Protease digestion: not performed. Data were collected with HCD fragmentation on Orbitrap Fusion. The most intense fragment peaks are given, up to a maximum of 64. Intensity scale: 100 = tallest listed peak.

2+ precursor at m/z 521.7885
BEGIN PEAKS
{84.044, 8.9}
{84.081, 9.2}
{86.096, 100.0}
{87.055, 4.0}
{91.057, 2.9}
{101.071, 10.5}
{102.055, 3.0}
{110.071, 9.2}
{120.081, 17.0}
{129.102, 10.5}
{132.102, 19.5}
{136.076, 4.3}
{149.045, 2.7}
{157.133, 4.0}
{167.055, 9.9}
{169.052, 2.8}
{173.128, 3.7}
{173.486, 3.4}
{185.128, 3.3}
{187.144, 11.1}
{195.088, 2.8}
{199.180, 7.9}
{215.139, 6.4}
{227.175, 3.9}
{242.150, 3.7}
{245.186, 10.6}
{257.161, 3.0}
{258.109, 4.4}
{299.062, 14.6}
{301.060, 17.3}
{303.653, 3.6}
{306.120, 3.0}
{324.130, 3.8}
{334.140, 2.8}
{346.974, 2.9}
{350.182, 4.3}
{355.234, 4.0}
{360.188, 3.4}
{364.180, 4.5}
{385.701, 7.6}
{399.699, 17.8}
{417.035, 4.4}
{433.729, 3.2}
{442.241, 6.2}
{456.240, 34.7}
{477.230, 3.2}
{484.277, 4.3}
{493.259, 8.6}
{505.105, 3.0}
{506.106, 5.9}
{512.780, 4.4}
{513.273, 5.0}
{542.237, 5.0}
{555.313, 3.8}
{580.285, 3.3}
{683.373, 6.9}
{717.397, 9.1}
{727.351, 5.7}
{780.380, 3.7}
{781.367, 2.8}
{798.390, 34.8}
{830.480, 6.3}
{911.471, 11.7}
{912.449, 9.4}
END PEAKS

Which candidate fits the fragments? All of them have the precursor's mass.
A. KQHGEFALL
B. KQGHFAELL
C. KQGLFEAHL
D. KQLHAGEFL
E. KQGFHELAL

Select A (KQHGEFALL). Ion types: b and y; matched: 10 for A, 7 for B, 4 for C, 4 for D and 6 for E.

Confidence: high, 99%
Annotation: 84.044: imm(E-H2O), 84.081: imm(K-NH3), 86.096: imm(L/I), 101.071: imm(Q), 102.055: imm(E), 110.071: imm(H), 120.081: imm(F), 132.102: y1, 157.133: internal-AL-CO, 185.128: internal-AL, 195.088: internal-HG, 245.186: y2, 257.161: b2, 306.120: internal-HGE-H2O, 324.130: internal-HGE, 334.140: internal-GEF, 364.180: b6++, 399.699: b7++, 456.240: b8++, 512.780: precursor-H2O++, 513.273: precursor-NH3++, 580.285: b5, 727.351: b6, 780.380: b7-H2O, 781.367: b7-NH3, 798.390: b7, 911.471: b8
Probable second peptide in the scan: LLQEAQNNL (2+, m/z 521.78): 227.175: b2, 355.234: b3, 360.188: y3, 484.277: b4, 555.313: b5, 683.373: b6